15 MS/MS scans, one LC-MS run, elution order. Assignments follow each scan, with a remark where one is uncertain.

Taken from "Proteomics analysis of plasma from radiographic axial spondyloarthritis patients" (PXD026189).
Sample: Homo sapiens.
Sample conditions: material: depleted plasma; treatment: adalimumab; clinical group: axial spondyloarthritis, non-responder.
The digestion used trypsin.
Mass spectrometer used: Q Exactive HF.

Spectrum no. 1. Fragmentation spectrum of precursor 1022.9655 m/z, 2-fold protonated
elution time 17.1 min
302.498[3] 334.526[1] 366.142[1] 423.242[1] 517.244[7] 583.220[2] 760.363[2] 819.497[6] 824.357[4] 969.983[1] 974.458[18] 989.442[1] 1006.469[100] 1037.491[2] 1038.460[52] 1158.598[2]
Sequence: AWLRC(+57.02)YGMPGM(+15.99)SSLQDR at M+1 (40%) / AWLRC(+57.02)YGMP(+15.99)GMSSLQDR at M+1 (20%)
Positional isomers that this scan does not fully resolve.
Fragment matches (best match): 989.442 -> y9-NH3 | 1006.469 -> y9 | 1038.460 -> b8

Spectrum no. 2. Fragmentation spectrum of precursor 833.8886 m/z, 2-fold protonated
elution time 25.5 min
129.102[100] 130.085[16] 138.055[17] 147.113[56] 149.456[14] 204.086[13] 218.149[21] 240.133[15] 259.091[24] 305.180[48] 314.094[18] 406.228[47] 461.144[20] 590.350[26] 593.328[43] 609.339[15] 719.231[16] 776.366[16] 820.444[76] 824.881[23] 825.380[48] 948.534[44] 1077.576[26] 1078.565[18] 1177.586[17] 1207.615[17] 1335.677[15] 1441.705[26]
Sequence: DSQ(+0.98)EEEKTEALTSAK (95%)
Calculated monoisotopic mass: 1665.7581 Da
Fragment matches: 129.102 -> y1-H2O | 130.085 -> y1-NH3 | 147.113 -> y1 | 218.149 -> y2 | 259.091 -> int Q(+0.98)E | 305.180 -> y3 | 314.094 -> b3-H2O | 406.228 -> y4 | 461.144 -> b4 | 590.350 -> y6 | 719.231 -> b6 | 776.366 -> y14++ | 820.444 -> y8 | 824.881 -> prec-H2O++ | 825.380 -> prec-NH3++ | 948.534 -> y9 | 1077.576 -> y10 | 1335.677 -> y12

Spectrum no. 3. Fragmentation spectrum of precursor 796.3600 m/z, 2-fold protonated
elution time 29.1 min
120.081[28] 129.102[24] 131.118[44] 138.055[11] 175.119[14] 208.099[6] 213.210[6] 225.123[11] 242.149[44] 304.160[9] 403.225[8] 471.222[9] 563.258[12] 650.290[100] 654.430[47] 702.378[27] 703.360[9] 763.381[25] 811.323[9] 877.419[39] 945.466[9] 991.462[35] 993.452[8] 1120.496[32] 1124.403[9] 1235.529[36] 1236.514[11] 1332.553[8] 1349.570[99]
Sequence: LQNN(+0.98)ENNISC(+57.02)VER at M+1 (90%)
Calculated monoisotopic mass: 1589.7104 Da
Fragment matches: 175.119 -> y1 | 225.123 -> b2-NH3 | 242.149 -> b2 | 304.160 -> y2 | 403.225 -> y3 | 471.222 -> b4 | 563.258 -> y4 | 650.290 -> y5 | 763.381 -> y6 | 811.323 -> b7-NH3 | 877.419 -> y7 | 991.462 -> y8 | 1120.496 -> y9 | 1235.529 -> y10 | 1332.553 -> y11-NH3 | 1349.570 -> y11

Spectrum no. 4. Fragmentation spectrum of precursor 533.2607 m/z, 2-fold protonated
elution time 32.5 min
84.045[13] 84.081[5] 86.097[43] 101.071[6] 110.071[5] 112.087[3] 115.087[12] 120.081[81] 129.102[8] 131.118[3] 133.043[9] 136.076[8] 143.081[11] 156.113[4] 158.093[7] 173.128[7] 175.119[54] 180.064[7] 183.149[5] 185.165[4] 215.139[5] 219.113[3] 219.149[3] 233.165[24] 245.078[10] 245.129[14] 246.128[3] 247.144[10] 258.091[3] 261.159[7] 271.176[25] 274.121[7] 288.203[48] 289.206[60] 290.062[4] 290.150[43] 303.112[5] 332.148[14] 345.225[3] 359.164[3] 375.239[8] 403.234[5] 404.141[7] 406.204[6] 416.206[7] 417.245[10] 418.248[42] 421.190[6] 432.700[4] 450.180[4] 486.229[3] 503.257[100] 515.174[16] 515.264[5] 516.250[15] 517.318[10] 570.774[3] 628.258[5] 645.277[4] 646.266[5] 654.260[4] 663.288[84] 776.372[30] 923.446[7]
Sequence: AAFIC(+57.02)PGSSR (99%)
Calculated monoisotopic mass: 1064.5073 Da
Taxon: Homo sapiens
Fragment matches: 86.097 -> L/I immonium | 112.087 -> R-NH3 immonium | 115.087 -> a2 | 120.081 -> F immonium | 133.043 -> C(cam) immonium | 143.081 -> b2 | 158.093 -> y1-NH3 | 175.119 -> y1 | 219.113 -> int AF | 233.165 -> int FI-CO | 246.128 -> int IC(+57.02)-CO | 258.091 -> int C(+57.02)P | 261.159 -> int FI | 274.121 -> int IC(+57.02) | 290.150 -> b3 | 332.148 -> y6++ | 375.239 -> a4 | 403.234 -> b4 | 406.204 -> y4 | 421.190 -> int FIC(+57.02) | 486.229 -> y5-NH3 | 503.257 -> y5 | 645.277 -> y6-H2O | 646.266 -> y6-NH3 | 663.288 -> y6 | 776.372 -> y7 | 923.446 -> y8

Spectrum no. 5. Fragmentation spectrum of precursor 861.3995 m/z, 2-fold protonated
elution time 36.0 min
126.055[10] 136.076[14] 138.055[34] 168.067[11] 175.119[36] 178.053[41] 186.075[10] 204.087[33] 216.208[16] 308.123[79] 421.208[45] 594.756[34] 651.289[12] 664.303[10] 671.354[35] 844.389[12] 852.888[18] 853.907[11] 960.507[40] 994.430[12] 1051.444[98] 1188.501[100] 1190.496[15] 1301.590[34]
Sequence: SGYLLHGSNEITC(+57.02)N(+0.98)R (98%)
Calculated monoisotopic mass: 1720.7839 Da
Taxon: Homo sapiens
Fragment matches: 136.076 -> Y immonium | 175.119 -> y1 | 308.123 -> b3 | 421.208 -> b4 | 594.756 -> y10++ | 651.289 -> y11++ | 664.303 -> y5 | 671.354 -> b6 | 852.888 -> prec-NH3++ | 994.430 -> y8 | 1051.444 -> y9 | 1188.501 -> y10 | 1301.590 -> y11

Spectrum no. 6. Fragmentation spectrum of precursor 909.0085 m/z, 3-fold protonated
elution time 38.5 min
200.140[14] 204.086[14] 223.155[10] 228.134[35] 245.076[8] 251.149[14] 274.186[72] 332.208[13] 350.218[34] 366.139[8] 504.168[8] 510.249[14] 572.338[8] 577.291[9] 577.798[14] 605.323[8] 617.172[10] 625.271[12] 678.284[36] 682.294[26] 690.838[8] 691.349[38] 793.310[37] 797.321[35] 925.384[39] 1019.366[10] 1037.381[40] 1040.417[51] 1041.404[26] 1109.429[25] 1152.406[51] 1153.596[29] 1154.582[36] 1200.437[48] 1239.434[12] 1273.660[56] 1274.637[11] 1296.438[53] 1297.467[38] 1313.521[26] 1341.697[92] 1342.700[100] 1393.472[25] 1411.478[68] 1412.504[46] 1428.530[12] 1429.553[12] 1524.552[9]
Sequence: HLVC(+57.02)N(+0.98)GDQDC(+57.02)LDGSDEDDC(+57.02)EDVR at M+1 (90%)
Calculated monoisotopic mass: 2723.0018 Da
Taxon: Homo sapiens
Fragment matches: 223.155 -> a2 | 245.076 -> int DE | 251.149 -> b2 | 274.186 -> y2 | 332.208 -> b3-H2O | 350.218 -> b3 | 510.249 -> b4 | 625.271 -> b5 | 678.284 -> y5 | 682.294 -> b6 | 793.310 -> y6 | 797.321 -> b7 | 925.384 -> b8 | 1019.366 -> y8-H2O | 1037.381 -> y8 | 1040.417 -> b9 | 1152.406 -> y9 | 1200.437 -> b10 | 1239.434 -> y10 | 1313.521 -> b11 | 1393.472 -> y12-H2O | 1411.478 -> y12 | 1428.530 -> b12

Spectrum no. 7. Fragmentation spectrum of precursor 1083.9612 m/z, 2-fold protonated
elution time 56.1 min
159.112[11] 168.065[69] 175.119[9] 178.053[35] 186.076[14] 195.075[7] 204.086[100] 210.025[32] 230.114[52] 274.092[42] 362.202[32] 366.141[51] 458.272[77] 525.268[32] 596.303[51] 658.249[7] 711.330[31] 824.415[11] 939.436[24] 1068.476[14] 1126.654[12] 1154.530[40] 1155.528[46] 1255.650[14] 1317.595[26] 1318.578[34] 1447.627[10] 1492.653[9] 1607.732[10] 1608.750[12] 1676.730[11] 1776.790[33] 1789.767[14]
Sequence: TQFNN(+0.98)NEYSQ(+0.98)DLDAYNTK (25%) / TQFNNN(+0.98)EYSQ(+0.98)DLDAYNTK (25%) / TQFN(+0.98)NNEYSQ(+0.98)DLDAYNTK (20%) / TQFNNNEYSQ(+0.98)DLDAYNTK at M+1 (20%)
Taxon: Homo sapiens
Fragment matches (best match): 230.114 -> b2 | 362.202 -> y3 | 525.268 -> y4 | 596.303 -> y5 | 711.330 -> y6 | 824.415 -> y7 | 939.436 -> y8 | 1068.476 -> y9 | 1155.528 -> y10 | 1318.578 -> y11 | 1447.627 -> y12

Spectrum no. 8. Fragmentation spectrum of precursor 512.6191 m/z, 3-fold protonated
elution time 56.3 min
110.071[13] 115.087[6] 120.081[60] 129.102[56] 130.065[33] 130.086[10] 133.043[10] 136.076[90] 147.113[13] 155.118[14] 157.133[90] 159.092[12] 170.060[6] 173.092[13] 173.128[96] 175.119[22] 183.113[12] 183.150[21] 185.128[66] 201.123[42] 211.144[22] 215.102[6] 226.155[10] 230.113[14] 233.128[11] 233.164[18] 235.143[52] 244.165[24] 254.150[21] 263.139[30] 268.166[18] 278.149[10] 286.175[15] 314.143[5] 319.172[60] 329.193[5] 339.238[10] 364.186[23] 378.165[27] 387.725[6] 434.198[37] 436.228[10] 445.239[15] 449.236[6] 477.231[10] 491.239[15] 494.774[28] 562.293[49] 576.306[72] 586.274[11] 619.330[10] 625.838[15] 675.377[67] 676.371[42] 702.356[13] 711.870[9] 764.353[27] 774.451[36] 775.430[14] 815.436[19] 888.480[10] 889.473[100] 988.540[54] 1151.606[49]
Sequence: LATVYVDVLKDSGR (99%)
Calculated monoisotopic mass: 1534.8355 Da
Taxon: Homo sapiens
Fragment matches: 136.076 -> Y immonium | 157.133 -> a2 | 173.092 -> int AT | 173.128 -> int TV-CO | 175.119 -> y1 | 183.113 -> int TV-H2O | 185.128 -> b2 | 201.123 -> int TV | 215.102 -> int VD | 235.143 -> int VY-CO | 263.139 -> int VY | 268.166 -> b3-H2O | 286.175 -> b3 | 319.172 -> y3 | 364.186 -> int TVY | 378.165 -> int YVD | 387.725 -> y7++ | 434.198 -> y4 | 445.239 -> y8++ | 477.231 -> int VYVD | 494.774 -> y9++ | 562.293 -> y5 | 576.306 -> y10++ | 625.838 -> y11++ | 675.377 -> y6 | 774.451 -> y7 | 889.473 -> y8 | 988.540 -> y9 | 1151.606 -> y10

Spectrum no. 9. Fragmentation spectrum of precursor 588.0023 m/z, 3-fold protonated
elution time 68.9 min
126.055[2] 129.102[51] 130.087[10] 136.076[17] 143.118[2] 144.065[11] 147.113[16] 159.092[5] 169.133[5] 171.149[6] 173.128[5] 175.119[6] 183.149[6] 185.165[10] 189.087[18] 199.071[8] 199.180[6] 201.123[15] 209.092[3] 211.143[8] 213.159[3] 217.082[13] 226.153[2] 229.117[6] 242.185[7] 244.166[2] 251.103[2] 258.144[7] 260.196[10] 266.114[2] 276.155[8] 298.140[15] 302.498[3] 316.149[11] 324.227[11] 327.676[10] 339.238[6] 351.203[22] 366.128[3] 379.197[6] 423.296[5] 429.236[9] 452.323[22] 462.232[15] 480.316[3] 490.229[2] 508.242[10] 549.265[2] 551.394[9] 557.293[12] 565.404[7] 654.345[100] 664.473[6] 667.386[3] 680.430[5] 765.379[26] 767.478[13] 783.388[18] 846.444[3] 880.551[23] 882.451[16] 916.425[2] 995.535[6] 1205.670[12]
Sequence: DTVIKPLLVEPE(-18.01)GLEK (80%)
Fragment matches: 129.102 -> y1-H2O | 130.087 -> y1-NH3 | 147.113 -> y1 | 173.128 -> int TV-CO | 183.149 -> int PL-CO | 185.165 -> int VI-CO | 189.087 -> a2 | 199.071 -> b2-H2O | 201.123 -> int TV | 209.092 -> int PE(-18.01) | 211.143 -> int PL | 213.159 -> int VI | 217.082 -> b2 | 226.153 -> int KP | 229.117 -> int VE | 242.185 -> int IK | 258.144 -> y2-H2O | 266.114 -> int PE(-18.01)G | 276.155 -> y2 | 298.140 -> b3-H2O | 316.149 -> b3 | 324.227 -> int PLL | 327.676 -> y6++ | 339.238 -> int IKP | 379.197 -> int PE(-18.01)GL | 423.296 -> int PLLV | 429.236 -> b4 | 452.323 -> int IKPL | 508.242 -> int PE(-18.01)GLE | 557.293 -> y5 | 654.345 -> y6 | 667.386 -> y12++ | 765.379 -> y7-H2O | 783.388 -> y7 | 880.551 -> b8 | 882.451 -> y8 | 995.535 -> y9 | 1205.670 -> y11

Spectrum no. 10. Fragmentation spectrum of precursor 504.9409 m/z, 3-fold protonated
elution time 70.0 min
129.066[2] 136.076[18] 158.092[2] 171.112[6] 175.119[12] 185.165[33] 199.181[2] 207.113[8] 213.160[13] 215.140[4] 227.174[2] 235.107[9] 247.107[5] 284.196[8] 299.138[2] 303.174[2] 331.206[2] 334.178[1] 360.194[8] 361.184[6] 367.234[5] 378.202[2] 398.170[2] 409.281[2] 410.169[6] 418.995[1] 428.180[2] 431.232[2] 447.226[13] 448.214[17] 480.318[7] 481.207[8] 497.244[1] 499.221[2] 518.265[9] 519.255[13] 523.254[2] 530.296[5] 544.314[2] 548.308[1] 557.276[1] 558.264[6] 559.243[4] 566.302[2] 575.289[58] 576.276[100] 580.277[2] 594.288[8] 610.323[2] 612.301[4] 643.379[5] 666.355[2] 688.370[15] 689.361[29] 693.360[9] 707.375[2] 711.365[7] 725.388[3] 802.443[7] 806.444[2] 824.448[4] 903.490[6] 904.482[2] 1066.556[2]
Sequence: LVAYYTLIGASGQ(+0.98)R (90%)
Calculated monoisotopic mass: 1511.7984 Da
Taxon: Homo sapiens
Fragment matches: 129.066 -> int GA | 136.076 -> Y immonium | 158.092 -> y1-NH3 | 171.112 -> int VA | 175.119 -> y1 | 185.165 -> a2 | 199.181 -> int LI-CO | 207.113 -> int AY-CO | 213.160 -> b2 | 215.140 -> int TL | 227.174 -> int LI | 235.107 -> int AY | 284.196 -> b3 | 334.178 -> int VAY | 360.194 -> int YTL-H2O | 361.184 -> y3 | 378.202 -> int YTL | 398.170 -> int AYY | 410.169 -> int YYT-H2O | 428.180 -> int YYT | 448.214 -> y4 | 499.221 -> int AYYT | 519.255 -> y5 | 558.264 -> y6-H2O | 559.243 -> y6-NH3 | 576.276 -> y6 | 610.323 -> b5 | 689.361 -> y7 | 693.360 -> b6-H2O | 711.365 -> b6 | 802.443 -> y8 | 806.444 -> b7-H2O | 824.448 -> b7 | 903.490 -> y9 | 1066.556 -> y10

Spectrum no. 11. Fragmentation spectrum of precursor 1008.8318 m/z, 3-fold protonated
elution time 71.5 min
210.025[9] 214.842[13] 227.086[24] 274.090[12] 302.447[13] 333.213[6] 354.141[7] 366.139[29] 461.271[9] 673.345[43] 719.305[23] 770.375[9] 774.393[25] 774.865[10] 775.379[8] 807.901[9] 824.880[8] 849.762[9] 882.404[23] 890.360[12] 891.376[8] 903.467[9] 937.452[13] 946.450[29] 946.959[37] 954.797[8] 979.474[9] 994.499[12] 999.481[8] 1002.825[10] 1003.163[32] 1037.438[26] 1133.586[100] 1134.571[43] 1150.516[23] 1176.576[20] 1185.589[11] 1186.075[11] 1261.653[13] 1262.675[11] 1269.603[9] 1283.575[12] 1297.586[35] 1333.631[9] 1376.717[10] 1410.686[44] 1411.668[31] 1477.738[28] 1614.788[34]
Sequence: M(+15.99)PITYD(-18.01)NGFLFIHTDKPVYTPDQSVK (60%) / M(+15.99)PIT(-18.01)YDNGFLFIHTDKPVYTPDQSVK (20%)
Positional isomers that this scan does not fully resolve.
Fragment matches (best match): 227.086 -> b2-H2O | 333.213 -> y3 | 354.141 -> int HTD | 461.271 -> y4 | 673.345 -> y6 | 719.305 -> b6 | 774.393 -> y7 | 807.901 -> y14++ | 824.880 -> b14++ | 882.404 -> b15++ | 890.360 -> b8 | 937.452 -> y8 | 946.450 -> b16++ | 946.959 -> b16++ M+1 | 1002.825 -> prec-H2O+++ | 1003.163 -> prec-NH3+++ | 1037.438 -> b9 | 1133.586 -> y10 | 1150.516 -> b10 | 1176.576 -> b20++ | 1261.653 -> y11 | 1297.586 -> b11 | 1376.717 -> y12 | 1410.686 -> b12 | 1477.738 -> y13 | 1614.788 -> y14

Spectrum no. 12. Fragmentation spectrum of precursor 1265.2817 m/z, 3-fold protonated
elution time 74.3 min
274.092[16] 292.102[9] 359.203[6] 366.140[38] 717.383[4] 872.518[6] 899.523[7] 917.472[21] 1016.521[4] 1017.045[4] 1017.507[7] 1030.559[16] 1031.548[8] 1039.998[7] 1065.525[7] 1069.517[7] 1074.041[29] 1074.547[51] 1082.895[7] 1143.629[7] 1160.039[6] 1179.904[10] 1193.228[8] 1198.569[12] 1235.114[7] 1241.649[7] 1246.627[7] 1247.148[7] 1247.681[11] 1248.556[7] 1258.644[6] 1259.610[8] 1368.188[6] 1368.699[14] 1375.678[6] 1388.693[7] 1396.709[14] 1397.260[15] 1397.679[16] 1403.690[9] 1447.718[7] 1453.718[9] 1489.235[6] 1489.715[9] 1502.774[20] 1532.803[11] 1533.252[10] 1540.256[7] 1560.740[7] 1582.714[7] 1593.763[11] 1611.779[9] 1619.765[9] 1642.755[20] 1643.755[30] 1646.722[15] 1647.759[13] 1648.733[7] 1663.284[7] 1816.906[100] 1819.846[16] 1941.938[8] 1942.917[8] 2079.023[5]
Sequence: unassigned

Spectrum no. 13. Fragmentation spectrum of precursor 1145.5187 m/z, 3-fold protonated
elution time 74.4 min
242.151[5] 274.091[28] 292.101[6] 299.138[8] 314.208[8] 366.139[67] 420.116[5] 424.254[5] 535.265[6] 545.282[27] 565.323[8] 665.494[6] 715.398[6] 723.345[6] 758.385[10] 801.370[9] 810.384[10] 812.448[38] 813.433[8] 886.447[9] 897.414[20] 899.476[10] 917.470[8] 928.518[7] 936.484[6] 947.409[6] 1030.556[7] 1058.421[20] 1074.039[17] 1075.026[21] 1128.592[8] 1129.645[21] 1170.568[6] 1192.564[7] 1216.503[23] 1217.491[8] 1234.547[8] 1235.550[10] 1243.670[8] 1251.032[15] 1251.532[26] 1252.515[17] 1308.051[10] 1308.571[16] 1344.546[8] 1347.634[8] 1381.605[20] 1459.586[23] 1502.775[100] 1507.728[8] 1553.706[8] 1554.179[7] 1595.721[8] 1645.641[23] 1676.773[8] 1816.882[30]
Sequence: SLLQPNKFGGTIC(+57.02)SGDIWDQ(+0.98)ASC(+57.02)SSSTTC(+57.02)VR at M+1 (85%)
Calculated monoisotopic mass: 3432.5384 Da
Taxon: Homo sapiens
Fragment matches: 314.208 -> b3 | 424.254 -> b4-H2O | 535.265 -> y4 | 723.345 -> y6 | 810.384 -> y7 | 886.447 -> b17-NH3++ | 897.414 -> y8 | 928.518 -> b8 | 1216.503 -> y22-NH3++ | 1344.546 -> y12 | 1459.586 -> y13 | 1645.641 -> y14

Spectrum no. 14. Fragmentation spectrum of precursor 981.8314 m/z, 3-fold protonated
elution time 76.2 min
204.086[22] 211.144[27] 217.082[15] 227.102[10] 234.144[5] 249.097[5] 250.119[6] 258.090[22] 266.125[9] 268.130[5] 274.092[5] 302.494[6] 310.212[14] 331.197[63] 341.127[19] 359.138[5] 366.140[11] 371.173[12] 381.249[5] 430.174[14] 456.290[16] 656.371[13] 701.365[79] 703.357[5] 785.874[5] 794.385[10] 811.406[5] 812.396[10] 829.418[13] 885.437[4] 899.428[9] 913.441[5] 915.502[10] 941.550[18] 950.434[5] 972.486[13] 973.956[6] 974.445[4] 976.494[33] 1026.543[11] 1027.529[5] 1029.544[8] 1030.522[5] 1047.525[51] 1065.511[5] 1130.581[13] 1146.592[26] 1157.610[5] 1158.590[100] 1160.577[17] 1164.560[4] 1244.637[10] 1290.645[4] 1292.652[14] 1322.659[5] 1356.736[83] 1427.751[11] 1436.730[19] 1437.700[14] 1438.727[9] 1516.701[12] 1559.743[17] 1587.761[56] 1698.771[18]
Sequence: SVLRPSQFGGQ(+0.98)PC(+57.02)TAPLVAFQPC(+57.02)IPSK (95%)
Calculated monoisotopic mass: 2942.4783 Da
Taxon: Homo sapiens
Fragment matches: 211.144 -> int PL | 227.102 -> int Q(+0.98)P | 234.144 -> y2 | 258.090 -> int PC(+57.02) | 310.212 -> int PLV | 331.197 -> y3 | 341.127 -> int PC(+57.02)T-H2O | 359.138 -> int PC(+57.02)T | 371.173 -> int PC(+57.02)I | 381.249 -> int APLV | 430.174 -> int PC(+57.02)TA | 456.290 -> b4 | 656.371 -> int PLVAFQ | 701.365 -> y6 | 785.874 -> b15-NH3++ | 794.385 -> b15++ | 811.406 -> y7-H2O | 812.396 -> y7-NH3 | 829.418 -> y7 | 915.502 -> b8 | 976.494 -> y8 | 1029.544 -> b10 | 1030.522 -> y9-NH3 | 1047.525 -> y9 | 1146.592 -> y10 | 1158.590 -> b11 | 1322.659 -> y24++ | 1356.736 -> y12 | 1427.751 -> y13 | 1516.701 -> b14 | 1587.761 -> b15

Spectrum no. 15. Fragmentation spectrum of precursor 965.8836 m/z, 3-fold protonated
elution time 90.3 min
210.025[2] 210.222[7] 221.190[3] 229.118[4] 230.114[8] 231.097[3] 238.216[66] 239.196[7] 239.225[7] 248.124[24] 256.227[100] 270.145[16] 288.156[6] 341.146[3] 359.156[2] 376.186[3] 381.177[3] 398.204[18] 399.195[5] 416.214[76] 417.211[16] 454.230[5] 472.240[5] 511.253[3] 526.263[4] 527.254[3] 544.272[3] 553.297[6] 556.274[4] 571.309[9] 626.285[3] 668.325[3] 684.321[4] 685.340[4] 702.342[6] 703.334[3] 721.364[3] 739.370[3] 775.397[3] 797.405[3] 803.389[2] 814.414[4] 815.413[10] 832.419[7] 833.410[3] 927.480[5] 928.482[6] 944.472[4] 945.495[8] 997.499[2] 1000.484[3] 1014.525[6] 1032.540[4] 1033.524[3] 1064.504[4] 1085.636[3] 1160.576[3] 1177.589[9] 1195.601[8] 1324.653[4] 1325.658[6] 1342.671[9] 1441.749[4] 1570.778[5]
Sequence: LKQHIEAIDVRVLLDQLGTTISFER at M+1 (50%)
Fragment matches: nothing assigned